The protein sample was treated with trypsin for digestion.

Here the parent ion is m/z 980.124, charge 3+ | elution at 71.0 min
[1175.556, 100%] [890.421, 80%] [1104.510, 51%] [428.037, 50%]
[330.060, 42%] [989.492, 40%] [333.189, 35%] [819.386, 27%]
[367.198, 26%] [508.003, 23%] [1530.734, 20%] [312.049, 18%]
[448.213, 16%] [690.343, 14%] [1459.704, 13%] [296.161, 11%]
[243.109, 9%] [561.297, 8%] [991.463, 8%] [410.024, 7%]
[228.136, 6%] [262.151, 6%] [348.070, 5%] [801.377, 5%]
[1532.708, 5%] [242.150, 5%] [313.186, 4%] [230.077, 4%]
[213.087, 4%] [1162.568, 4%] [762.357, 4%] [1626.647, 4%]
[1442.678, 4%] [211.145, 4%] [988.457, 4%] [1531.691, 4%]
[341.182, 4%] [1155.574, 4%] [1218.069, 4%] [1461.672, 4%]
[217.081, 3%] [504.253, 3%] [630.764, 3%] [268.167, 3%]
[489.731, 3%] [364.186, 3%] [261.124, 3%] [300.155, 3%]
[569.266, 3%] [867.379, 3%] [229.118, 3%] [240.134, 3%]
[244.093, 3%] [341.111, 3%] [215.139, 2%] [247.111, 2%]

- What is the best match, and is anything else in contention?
  SLYSASEENDAQIAGNLADVAEELDASR
Probability correct: 99%

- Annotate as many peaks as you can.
  y2 +SR at 262.151, y3 +A at 333.189, y4 +D at 448.213, y5 +L at 561.297, y6 +E at 690.343, y7 +E at 819.386, y8 +A at 890.421, y9 +V at 989.492, y10 +D at 1104.510, y11 +A at 1175.556, y14 +GNL at 1459.704, y15 +A at 1530.734, b3 +SLY at 364.186, b8 at 867.379, y7-H2O at 801.377, y14-NH3 at 1442.678, b5-H2O at 504.253, int SE at 217.081, int NL at 228.136, int LD at 229.118, int ND at 230.077, int QI at 242.150, int AGN at 243.109, int EN at 244.093, int LAD at 300.155, int AQI at 313.186

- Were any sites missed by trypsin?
  Missed sites: 0.

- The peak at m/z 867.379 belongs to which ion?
  m/z 867.379 is b8: the first 8 residues (SLYSASEE), charge 1+.